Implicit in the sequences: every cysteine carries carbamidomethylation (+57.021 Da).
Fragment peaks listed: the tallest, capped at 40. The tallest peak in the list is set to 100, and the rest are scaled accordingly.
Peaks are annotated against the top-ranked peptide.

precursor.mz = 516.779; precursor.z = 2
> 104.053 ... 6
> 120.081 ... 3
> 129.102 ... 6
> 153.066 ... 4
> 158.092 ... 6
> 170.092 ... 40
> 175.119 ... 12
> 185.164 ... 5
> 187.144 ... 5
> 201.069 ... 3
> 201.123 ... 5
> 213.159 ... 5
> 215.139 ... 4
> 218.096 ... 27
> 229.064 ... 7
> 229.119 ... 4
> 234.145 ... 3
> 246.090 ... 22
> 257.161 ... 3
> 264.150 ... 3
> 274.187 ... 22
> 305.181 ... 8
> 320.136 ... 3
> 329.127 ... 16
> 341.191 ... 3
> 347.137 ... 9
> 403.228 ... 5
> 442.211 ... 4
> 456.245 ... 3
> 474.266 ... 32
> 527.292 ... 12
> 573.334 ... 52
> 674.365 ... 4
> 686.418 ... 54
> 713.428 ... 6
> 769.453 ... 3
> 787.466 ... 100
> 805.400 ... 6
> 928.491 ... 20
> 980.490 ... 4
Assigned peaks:
ion	m/z
y1 +R	175.119
y2 +V	274.187
y3 +E	403.228
y4 +A	474.266
y5 +V	573.334
y6 +L	686.418
y7 +T	787.466
b2 +NM	246.090
b3 +T	347.137
y1-NH3	158.092
y2-NH3	257.161
y7-H2O	769.453
b2-NH3	229.064
b3-H2O	329.127
b4-H2O	442.211
a2	218.096
internal-LV-CO	185.164
internal-TL-CO	187.144
internal-EV-CO	201.123
internal-LV	213.159
internal-TL	215.139
internal-EV	229.119
imm. M	104.053
Candidates:
#1 NMTLVAEVR - 99%
PTMs: none; Formula: C43H77N13O14S; Calculated mass: 1031.5434 Da; Intensity explained: 76%; Bond coverage: 7 of 8; Measured neutral mass: 1031.543 Da; Order not shown by the fragments: N1-M2

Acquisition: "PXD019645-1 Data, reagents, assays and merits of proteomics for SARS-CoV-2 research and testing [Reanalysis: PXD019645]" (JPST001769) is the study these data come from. The digest was prepared with trypsin. Mass spectrometer: Orbitrap Fusion Lumos.